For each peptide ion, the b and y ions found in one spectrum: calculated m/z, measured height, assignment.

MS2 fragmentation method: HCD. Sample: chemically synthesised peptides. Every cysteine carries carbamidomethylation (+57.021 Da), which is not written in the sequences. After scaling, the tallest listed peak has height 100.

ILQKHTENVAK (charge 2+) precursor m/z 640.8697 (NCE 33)
    147.113 33 "y(1)"
    218.150 50 "y(2)"
    227.175 37 "b(2)"
    355.234 26 "b(3)"
    399.709 9 "y(7)^2+"
    431.261 15 "y(4)"
    463.756 13 "y(8)^2+"
    482.764 15 "b(8)^2+"
    527.786 14 "y(9)^2+"
    532.298 21 "b(9)^2+"
    560.304 14 "y(5)"
    584.328 59 "y(10)^2+"
    661.352 36 "y(6)"
    721.436 11 "b(6)"
    798.410 100 "y(7)"
    850.478 9 "b(7)"
    926.505 56 "y(8)"
    964.521 10 "b(8)"
    1054.564 33 "y(9)"
    1063.589 14 "b(9)"

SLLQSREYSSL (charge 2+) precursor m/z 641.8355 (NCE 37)
    132.102 33 "y(1)"
    201.123 96 "b(2)"
    219.134 45 "y(2)"
    306.166 4 "y(3)"
    314.207 11 "b(3)"
    407.725 1 "b(7)^2+"
    442.266 2 "b(4)"
    469.229 1 "y(4)"
    598.272 1 "y(5)"
    685.399 10 "b(6)"
    754.373 12 "y(6)"
    814.442 22 "b(7)"
    841.405 72 "y(7)"
    969.464 100 "y(8)"
    977.505 16 "b(8)"
    1064.537 22 "b(9)"
    1082.548 84 "y(9)"
    1151.569 7 "b(10)"
    1195.632 1 "y(10)"

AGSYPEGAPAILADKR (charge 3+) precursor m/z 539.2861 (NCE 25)
    129.066 2 "b(2)"
    152.111 1 "y(2)^2+"
    175.119 1 "y(1)"
    216.098 5 "b(3)"
    245.143 1 "y(4)^2+"
    301.685 1 "y(5)^2+"
    303.214 4 "y(2)"
    358.227 1 "y(6)^2+"
    379.161 3 "b(4)"
    418.241 1 "y(3)"
    442.272 2 "y(8)^2+"
    476.214 1 "b(5)"
    477.790 1 "y(9)^2+"
    489.278 1 "y(4)"
    506.301 3 "y(10)^2+"
    570.822 4 "y(11)^2+"
    602.362 2 "y(5)"
    605.257 1 "b(6)"
    619.349 100 "y(12)^2+"
    662.278 1 "b(7)"
    700.880 4 "y(13)^2+"
    715.446 1 "y(6)"
    733.315 1 "b(8)"
    744.396 2 "y(14)^2+"
    772.907 2 "y(15)^2+"
    786.483 1 "y(7)"
    883.536 5 "y(8)"
    901.405 1 "b(10)"
    954.573 1 "y(9)"
    1011.595 1 "y(10)"
    1014.489 1 "b(11)"
    1140.637 1 "y(11)"
    1237.690 1 "y(12)"

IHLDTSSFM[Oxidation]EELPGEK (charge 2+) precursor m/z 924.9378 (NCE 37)
    147.113 12 "y(1)"
    251.150 100 "b(2)"
    276.155 9 "y(2)"
    333.177 16 "y(3)"
    364.234 20 "b(3)"
    430.230 91 "y(4)"
    479.261 5 "b(4)"
    543.314 12 "y(5)"
    672.356 6 "y(6)"
    801.399 4 "y(7)"
    901.441 4 "b(8)"
    1306.562 8 "b(11)"

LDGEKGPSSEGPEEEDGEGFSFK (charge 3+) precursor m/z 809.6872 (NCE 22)
    147.113 33 "y(1)"
    229.118 28 "b(2)"
    294.181 10 "y(2)"
    381.213 31 "y(3)"
    415.182 23 "b(4)"
    500.733 12 "b(10)^2+"
    528.282 11 "y(4)"
    543.277 14 "b(5)"
    585.303 34 "y(5)"
    600.299 11 "b(6)"
    642.291 38 "b(13)^2+"
    685.791 83 "y(12)^2+"
    706.812 28 "b(14)^2+"
    714.302 67 "y(13)^2+"
    771.367 60 "y(7)"
    784.384 18 "b(8)"
    828.847 12 "b(16)^2+"
    871.416 16 "b(9)"
    886.394 100 "y(8)"
    942.892 16 "y(18)^2+"
    1000.458 52 "b(10)"
    1015.437 70 "y(9)"
    1057.480 54 "b(11)"
    1144.479 27 "y(10)"
    1273.522 17 "y(11)"

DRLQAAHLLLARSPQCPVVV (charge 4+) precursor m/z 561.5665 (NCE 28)
    118.086 32 "y(1)"
    217.155 17 "y(2)"
    396.709 12 "b(7)^2+"
    453.251 21 "b(8)^2+"
    453.605 2 "b(12)^3+"
    509.793 11 "b(9)^2+"
    557.653 22 "b(15)^3+"
    566.335 8 "b(10)^2+"
    601.854 2 "b(11)^2+"
    610.997 100 "b(16)^3+"
    613.340 7 "y(11)^2+"
    643.348 9 "b(17)^3+"
    655.352 7 "b(6)"
    676.370 37 "b(18)^3+"
    679.904 3 "b(12)^2+"
    709.393 4 "b(19)^3+"
    723.420 4 "b(13)^2+"
    792.411 3 "b(7)"
    835.976 9 "b(15)^2+"
    915.991 27 "b(16)^2+"
    1014.052 8 "b(18)^2+"

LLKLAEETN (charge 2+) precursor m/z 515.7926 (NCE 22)
    133.061 93 "y(1)"
    227.175 57 "b(2)"
    234.108 51 "y(2)"
    355.270 12 "b(3)"
    363.151 18 "y(3)"
    399.242 14 "b(7)^2+"
    449.766 24 "b(8)^2+"
    468.354 17 "b(4)"
    492.194 29 "y(4)"
    539.392 49 "b(5)"
    563.231 9 "y(5)"
    668.434 36 "b(6)"
    676.315 21 "y(6)"
    797.477 61 "b(7)"
    804.410 100 "y(7)"
    898.524 87 "b(8)"
    917.494 18 "y(8)"

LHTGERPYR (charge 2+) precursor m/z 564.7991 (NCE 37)
    175.119 31 "y(1)"
    251.150 100 "b(2)"
    435.235 29 "y(3)"
    439.728 23 "y(7)^2+"
    508.257 37 "y(8)^2+"
    878.448 21 "y(7)"